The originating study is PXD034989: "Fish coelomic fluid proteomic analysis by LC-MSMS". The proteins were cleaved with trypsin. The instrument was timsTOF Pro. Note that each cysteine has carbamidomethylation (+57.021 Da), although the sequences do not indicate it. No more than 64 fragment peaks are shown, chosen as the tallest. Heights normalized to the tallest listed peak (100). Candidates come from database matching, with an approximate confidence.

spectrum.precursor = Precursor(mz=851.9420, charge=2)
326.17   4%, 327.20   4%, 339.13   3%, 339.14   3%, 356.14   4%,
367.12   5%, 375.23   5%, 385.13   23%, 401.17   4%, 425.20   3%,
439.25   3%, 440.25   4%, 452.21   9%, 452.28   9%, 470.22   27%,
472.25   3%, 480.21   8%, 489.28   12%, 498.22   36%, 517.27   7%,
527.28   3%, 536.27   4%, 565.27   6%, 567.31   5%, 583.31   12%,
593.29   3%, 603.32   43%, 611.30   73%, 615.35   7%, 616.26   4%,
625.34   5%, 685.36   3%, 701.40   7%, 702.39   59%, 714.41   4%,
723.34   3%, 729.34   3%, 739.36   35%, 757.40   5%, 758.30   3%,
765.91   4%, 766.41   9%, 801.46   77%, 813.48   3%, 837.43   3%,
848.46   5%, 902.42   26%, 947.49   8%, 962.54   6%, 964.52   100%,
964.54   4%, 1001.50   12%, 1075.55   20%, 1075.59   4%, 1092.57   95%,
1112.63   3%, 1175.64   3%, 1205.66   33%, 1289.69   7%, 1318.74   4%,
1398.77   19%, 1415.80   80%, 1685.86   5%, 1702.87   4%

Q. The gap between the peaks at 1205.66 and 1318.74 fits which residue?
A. The gap amounts to 113.08; the matching residue is leucine or isoleucine (L/I) at residue mass 113.08.

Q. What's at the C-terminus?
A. The residue is arginine (R).

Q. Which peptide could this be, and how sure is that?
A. GDDPLLQYVVNNSLR
Estimated confidence: confident

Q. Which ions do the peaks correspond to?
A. y3 +SLR 375.23 | y4 +N 489.28 | y5 +N 603.32 | y6 +V 702.39 | y7 +V 801.46 | y8 +Y 964.52 | y9 +Q 1092.57 | y10 +L 1205.66 | y11 +L 1318.74 | y12 +P 1415.80 | y13(2+) +D 765.91 | b4 385.13 | b5 +L 498.22 | b6 +L 611.30 | b7 +Q 739.36 | b8 +Y 902.42 | b9 +V 1001.50 | y4-NH3 472.25 | y6-NH3 685.36 | y8-NH3 947.49 | y9-NH3 1075.55 | y12-NH3 1398.77 | y13-NH3(2+) 757.40 | b4-H2O 367.12 | b5-H2O 480.21 | b6-H2O 593.29 | a5 470.22 | a6 583.31 | p 1702.87 | internal DPLL 439.25 | internal PLLQ 452.28 | internal PLLQY 615.35 | internal PLLQYV 714.41

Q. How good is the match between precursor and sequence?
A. Compared with the calculated m/z (851.9416), the error amounts to +0.5 ppm.

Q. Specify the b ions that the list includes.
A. b4, b5, b6, b7, b8 and b9.

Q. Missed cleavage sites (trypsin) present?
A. Zero.

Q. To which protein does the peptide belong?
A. Catechol O-methyltransferase domain-containing protein 1 (LOC113057174, A0A6P6L6G7, Carassius auratus), residues 26 to 40.